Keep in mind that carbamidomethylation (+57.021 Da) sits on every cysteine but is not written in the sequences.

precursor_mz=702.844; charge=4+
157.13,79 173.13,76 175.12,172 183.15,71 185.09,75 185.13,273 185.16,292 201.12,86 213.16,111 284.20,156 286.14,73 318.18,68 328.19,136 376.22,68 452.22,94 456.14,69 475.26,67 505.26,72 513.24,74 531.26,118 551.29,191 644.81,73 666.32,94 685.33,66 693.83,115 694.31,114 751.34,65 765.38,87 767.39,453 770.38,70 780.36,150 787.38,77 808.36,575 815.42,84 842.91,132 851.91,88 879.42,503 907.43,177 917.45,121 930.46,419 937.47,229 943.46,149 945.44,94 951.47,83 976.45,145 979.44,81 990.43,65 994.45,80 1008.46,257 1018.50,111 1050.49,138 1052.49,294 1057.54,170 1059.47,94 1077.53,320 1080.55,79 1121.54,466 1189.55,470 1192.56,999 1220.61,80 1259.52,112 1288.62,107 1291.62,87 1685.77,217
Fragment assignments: y1 = 175.12, y3 = 452.22, y4 = 551.29, y5 = 666.32, y8 = 937.47, y9 = 1052.49, y10 = 1189.55, y11 = 1288.62, y11++ = 644.81, y14++ = 787.38, y17++ = 951.47, b6 = 694.31, b8 = 808.36, b9 = 907.43, b10 = 994.45, b5-H2O = 513.24, a8 = 780.36
Putative peptide: RGETSYGGVSLQDGIVHDGLTDVYNR 99%
Elemental formula: C119H186N36O43
Theoretical neutral mass: 2807.3474 Da
Bond coverage: 13 of 25
Neutral mass: 2807.347 Da
Residues whose order the peaks leave open: R1-Y6, L11-Q12, D13-I15, G19-T21, Y24-N25
Likely also present: IAVLENM(+15.99)LETQK, charge 2, m/z 702.87; its peaks: b2 = 185.13, b3 = 284.20, y3 = 376.22, y4 = 505.26, y6 = 765.38, y7 = 879.42, y8 = 1008.46, y10 = 1220.61

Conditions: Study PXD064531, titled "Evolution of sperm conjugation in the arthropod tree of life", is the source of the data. Proteins were cut into peptides with trypsin. The mass spectrometer was Orbitrap Fusion Lumos.